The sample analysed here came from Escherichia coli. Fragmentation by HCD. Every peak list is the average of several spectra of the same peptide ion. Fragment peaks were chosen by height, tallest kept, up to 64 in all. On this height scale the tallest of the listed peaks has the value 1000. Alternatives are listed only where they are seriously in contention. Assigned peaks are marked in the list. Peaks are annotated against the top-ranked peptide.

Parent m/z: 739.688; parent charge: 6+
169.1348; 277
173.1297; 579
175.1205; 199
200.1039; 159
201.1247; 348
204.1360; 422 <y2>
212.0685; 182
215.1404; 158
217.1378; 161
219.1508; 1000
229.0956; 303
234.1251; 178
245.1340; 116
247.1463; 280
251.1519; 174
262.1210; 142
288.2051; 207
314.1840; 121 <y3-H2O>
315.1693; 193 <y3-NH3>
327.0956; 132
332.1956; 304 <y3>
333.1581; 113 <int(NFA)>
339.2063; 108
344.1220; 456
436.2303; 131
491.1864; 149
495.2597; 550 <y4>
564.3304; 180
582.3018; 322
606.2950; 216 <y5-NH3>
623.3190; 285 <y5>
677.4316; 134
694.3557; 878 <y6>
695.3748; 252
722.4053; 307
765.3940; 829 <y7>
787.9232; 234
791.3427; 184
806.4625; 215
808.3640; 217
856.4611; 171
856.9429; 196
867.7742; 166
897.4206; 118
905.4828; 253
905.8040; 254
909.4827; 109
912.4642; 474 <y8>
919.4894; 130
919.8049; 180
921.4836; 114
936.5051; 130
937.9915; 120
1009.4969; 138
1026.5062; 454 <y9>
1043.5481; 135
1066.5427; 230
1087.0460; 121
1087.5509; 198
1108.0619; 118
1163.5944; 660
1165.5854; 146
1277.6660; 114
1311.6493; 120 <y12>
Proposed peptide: WTQTDVFMTQRATGVATYRN(+0.98)N(+0.98)DFFGLVDGLNFAAQYQGK (0.55); else WTQTDVFMTQRATGVATYR(+0.98)N(+0.98)NDFFGLVDGLNFAAQYQGK (0.05); else WTQTDVFMTQRATGVATYR(+0.98)NN(+0.98)DFFGLVDGLNFAAQYQGK (0.05); else WTQ(+0.98)TDVFMTQRATGVATYRN(+0.98)NDFFGLVDGLNFAAQYQGK (0.05)